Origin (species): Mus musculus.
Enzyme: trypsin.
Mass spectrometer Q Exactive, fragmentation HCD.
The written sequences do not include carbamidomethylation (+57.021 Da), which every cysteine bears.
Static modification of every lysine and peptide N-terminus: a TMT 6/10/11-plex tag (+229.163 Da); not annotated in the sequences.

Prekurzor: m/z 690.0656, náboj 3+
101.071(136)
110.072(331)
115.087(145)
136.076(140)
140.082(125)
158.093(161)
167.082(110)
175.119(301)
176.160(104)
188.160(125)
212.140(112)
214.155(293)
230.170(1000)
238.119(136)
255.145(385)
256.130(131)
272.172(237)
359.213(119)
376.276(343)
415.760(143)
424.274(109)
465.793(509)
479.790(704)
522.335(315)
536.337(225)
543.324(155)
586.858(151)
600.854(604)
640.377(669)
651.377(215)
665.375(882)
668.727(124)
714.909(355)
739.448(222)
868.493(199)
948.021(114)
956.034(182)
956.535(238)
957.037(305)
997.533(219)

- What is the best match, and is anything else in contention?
  EKNQLEEVPSALPR, 99%

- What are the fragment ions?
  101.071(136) Q immonium
110.072(331) unknown
115.087(145) unknown
136.076(140) unknown
140.082(125) unknown
158.093(161) y1-NH3
167.082(110) unknown
175.119(301) y1
176.160(104) unknown
188.160(125) unknown
212.140(112) unknown
214.155(293) unknown
230.170(1000) intact tag
238.119(136) int. PSA-H2O
255.145(385) y2-NH3
256.130(131) int. PSA
272.172(237) y2
359.213(119) b1
376.276(343) unknown
415.760(143) b3 2+
424.274(109) unknown
465.793(509) unknown
479.790(704) b4 2+
522.335(315) unknown
536.337(225) b5 2+
543.324(155) y5
586.858(151) unknown
600.854(604) b6 2+
640.377(669) y6
651.377(215) unknown
665.375(882) b7 2+
668.727(124) unknown
714.909(355) b8 2+
739.448(222) y7
868.493(199) y8
948.021(114) unknown
956.034(182) unknown
956.535(238) unknown
957.037(305) unknown
997.533(219) y9